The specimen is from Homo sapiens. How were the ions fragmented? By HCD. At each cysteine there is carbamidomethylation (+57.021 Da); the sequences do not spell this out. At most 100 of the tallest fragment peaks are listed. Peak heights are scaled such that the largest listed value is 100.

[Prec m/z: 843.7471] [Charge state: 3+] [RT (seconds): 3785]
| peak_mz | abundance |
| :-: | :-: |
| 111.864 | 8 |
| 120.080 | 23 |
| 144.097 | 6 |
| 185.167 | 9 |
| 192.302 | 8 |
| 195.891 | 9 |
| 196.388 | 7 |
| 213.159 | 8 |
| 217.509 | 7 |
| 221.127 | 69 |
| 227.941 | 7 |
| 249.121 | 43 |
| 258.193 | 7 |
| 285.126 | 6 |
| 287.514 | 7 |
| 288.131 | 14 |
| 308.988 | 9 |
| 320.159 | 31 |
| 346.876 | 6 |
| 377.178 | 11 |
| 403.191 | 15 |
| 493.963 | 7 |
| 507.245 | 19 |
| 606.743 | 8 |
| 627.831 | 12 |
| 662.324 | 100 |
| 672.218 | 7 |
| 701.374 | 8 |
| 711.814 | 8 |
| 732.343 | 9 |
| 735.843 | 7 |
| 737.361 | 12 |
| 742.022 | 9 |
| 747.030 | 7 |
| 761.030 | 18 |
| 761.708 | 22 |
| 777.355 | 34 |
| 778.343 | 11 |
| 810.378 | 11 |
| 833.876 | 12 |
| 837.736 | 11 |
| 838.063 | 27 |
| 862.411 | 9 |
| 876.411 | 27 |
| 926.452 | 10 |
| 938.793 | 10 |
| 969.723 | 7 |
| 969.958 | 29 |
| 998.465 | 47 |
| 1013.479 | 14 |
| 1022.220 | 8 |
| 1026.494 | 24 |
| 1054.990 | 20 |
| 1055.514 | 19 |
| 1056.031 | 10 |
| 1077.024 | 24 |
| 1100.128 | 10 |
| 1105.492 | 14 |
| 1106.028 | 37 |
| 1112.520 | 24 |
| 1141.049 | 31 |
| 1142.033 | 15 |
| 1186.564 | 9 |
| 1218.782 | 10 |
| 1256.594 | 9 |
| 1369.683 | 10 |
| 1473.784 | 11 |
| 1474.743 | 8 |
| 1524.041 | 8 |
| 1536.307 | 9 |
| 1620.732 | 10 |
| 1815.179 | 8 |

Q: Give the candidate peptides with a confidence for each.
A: TFATLSELHCDKLHVDPENFR 0.99

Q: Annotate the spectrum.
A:
ion	m/z
Imm-F	120.080
a2	221.127
b2	249.121
b3	320.159
b4-H2O	403.191
y8++	507.245
y10++	627.831
y5	662.324
b7-H2O	732.343
y18+++	737.361
y6	777.355
y13++	833.876
precursor-H2O+++	837.736
precursor-NH3+++	838.063
y7	876.411
y16++	998.465
y8	1013.479
y19++	1141.049
y11	1369.683